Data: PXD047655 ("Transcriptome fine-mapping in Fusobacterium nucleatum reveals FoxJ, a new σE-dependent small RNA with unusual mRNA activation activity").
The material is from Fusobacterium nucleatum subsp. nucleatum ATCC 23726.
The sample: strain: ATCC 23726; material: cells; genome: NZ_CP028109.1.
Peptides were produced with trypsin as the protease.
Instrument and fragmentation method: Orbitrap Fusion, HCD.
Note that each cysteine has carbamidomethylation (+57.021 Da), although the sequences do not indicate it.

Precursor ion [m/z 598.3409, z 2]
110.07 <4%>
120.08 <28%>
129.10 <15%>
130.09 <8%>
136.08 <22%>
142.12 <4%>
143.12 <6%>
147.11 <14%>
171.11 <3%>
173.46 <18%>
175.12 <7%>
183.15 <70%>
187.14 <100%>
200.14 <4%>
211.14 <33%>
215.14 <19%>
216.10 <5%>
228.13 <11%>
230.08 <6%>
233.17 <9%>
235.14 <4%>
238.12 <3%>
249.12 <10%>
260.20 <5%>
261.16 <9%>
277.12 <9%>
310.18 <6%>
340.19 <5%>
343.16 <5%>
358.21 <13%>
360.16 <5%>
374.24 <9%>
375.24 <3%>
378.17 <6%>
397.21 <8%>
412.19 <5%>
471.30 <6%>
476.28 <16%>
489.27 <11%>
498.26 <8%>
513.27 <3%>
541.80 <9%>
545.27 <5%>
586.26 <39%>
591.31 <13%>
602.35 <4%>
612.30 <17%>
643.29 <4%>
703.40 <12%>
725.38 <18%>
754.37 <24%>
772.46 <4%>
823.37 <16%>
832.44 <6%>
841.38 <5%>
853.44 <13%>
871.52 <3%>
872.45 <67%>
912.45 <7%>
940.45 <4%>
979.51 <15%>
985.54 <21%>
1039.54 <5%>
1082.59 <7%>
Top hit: IPIFINTSYK
Certainty: very high
Theoretical neutral mass: 1194.6649 Da
Mass error: +2.0 ppm
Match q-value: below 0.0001
Measured neutral mass: 1194.667 Da
Order taken from the database: none
Annotated peaks:
110.07 <4%> = ?
120.08 <28%> = imm. F
129.10 <15%> = y1-H2O
130.09 <8%> = y1-NH3
136.08 <22%> = imm. Y
142.12 <4%> = ?
143.12 <6%> = ?
147.11 <14%> = y1
171.11 <3%> = ?
173.46 <18%> = ?
175.12 <7%> = ?
183.15 <70%> = a2
187.14 <100%> = ?
200.14 <4%> = int. IN-CO
211.14 <33%> = b2
215.14 <19%> = ?
216.10 <5%> = int. NT
228.13 <11%> = int. IN
230.08 <6%> = ?
233.17 <9%> = int. IF-CO
235.14 <4%> = ?
238.12 <3%> = ?
249.12 <10%> = ?
260.20 <5%> = ?
261.16 <9%> = int. IF
277.12 <9%> = ?
310.18 <6%> = y2
340.19 <5%> = ?
343.16 <5%> = ?
358.21 <13%> = int. PIF
360.16 <5%> = ?
374.24 <9%> = ?
375.24 <3%> = ?
378.17 <6%> = ?
397.21 <8%> = y3
412.19 <5%> = ?
471.30 <6%> = b4
476.28 <16%> = ?
489.27 <11%> = ?
498.26 <8%> = y4
513.27 <3%> = ?
541.80 <9%> = y9(2+)
545.27 <5%> = ?
586.26 <39%> = ?
591.31 <13%> = ?
602.35 <4%> = ?
612.30 <17%> = y5
643.29 <4%> = ?
703.40 <12%> = ?
725.38 <18%> = y6
754.37 <24%> = ?
772.46 <4%> = ?
823.37 <16%> = ?
832.44 <6%> = ?
841.38 <5%> = ?
853.44 <13%> = ?
871.52 <3%> = ?
872.45 <67%> = y7
912.45 <7%> = ?
940.45 <4%> = ?
979.51 <15%> = ?
985.54 <21%> = y8
1039.54 <5%> = ?
1082.59 <7%> = y9
Likely interfering peptide: TIFETIDNIK/2 at m/z 597.32, with b2 215.14, y2 260.20, y3 374.24, y4 489.27, y5 602.35, y6 703.40, y7 832.44, y8 979.51